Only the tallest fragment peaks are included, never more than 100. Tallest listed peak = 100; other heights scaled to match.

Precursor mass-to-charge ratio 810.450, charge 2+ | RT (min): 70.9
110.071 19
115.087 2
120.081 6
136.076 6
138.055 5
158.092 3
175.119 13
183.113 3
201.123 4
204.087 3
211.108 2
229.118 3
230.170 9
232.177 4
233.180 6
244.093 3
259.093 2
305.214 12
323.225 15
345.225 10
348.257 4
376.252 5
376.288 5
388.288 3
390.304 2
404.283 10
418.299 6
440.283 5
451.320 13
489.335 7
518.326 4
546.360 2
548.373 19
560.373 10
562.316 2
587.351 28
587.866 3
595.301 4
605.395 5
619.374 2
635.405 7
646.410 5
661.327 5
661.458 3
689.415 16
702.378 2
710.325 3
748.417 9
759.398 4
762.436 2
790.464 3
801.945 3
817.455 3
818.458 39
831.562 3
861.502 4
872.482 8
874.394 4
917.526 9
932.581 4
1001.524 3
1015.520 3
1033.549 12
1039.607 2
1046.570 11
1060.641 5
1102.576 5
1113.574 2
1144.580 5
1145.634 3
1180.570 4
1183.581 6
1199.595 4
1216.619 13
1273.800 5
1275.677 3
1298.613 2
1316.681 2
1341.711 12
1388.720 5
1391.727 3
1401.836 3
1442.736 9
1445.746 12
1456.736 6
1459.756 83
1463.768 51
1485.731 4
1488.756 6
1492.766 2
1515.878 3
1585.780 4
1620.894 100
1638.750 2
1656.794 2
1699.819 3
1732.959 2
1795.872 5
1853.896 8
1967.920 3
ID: (tmtpro)-VNTEIGDLEGLR 99%
Modified residues: a TMTpro tag on the N-terminus; Elemental formula: C63[13C]7H119N17[15N]2O24; Theoretical neutral mass: 1618.8851 Da; Intensity explained: 19%; Bonds covered: 9 of 11; Residues the ladder does not order: L8-E9, G10-L11
Marked peaks: 587.351 = y5+, 175.119 = y1+, 1216.619 = y11+, 305.214 = intact tag, 1033.549 = b7+, 345.225 = y3+, 404.283 = b1+, 748.417 = b4+, 872.482 = y8+, 376.288 = a1+, 1102.576 = y10+, 759.398 = y7+, 861.502 = b5+, 518.326 = b2+, 1199.595 = y11-NH3+, 1001.524 = y9+, 801.945 = prec-NH3++, 1275.677 = b9+, 158.092 = y1-NH3+, 619.374 = b3+, 702.378 = y6+

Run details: The material is from Rattus norvegicus. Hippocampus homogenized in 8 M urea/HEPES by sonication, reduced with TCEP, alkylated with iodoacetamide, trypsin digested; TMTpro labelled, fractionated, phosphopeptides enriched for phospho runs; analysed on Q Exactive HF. Proteolysis: trypsin. For these measurements the instrument was Q Exactive HF.